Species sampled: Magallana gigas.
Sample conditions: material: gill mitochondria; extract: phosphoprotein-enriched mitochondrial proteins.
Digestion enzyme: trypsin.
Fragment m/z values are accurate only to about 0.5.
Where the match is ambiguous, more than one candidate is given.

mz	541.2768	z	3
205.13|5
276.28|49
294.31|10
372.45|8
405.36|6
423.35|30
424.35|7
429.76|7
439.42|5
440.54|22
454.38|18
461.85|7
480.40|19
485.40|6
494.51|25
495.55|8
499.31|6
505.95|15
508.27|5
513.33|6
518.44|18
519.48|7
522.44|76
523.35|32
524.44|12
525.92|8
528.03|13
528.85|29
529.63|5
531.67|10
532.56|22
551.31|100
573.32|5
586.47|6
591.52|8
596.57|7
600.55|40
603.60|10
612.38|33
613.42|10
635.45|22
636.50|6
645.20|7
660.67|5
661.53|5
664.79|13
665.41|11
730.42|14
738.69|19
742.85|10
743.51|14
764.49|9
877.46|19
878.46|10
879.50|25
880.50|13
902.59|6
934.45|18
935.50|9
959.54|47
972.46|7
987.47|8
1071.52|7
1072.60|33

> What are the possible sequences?
KSPADLMDELVEFK (99%)

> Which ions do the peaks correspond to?
276.28: y2-H2O+; 294.31: y2+; 372.45: b7++; 405.36: y3-H2O+; 423.35: y3+; 424.35: y3+ 13C; 429.76: b8++; 440.54: y7++; 485.40: b9-H2O++; 494.51: b9++; 499.31: b5+; 505.95: y8++; 522.44: y4+; 523.35: y4+ 13C; 591.52: b11-H2O++; 600.55: b11++; 612.38: b6+; 613.42: b6+ 13C; 635.45: y5+; 636.50: y5+ 13C; 664.79: b12++; 738.69: b13++ or y13-H2O++; 743.51: b7+; 764.49: y6+; 879.50: y7+; 880.50: y7+ 13C; 987.47: b9+

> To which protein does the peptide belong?
C2 domain-containing protein (A0A8W8J0S9), residues 266 to 279 (not unique: other genes encoding it, 3).

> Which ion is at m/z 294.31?
m/z 294.31 corresponds to y2+, i.e. the last 2 residues (FK), charge 1+.

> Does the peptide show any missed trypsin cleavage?
The number of missed sites is 1: after K1.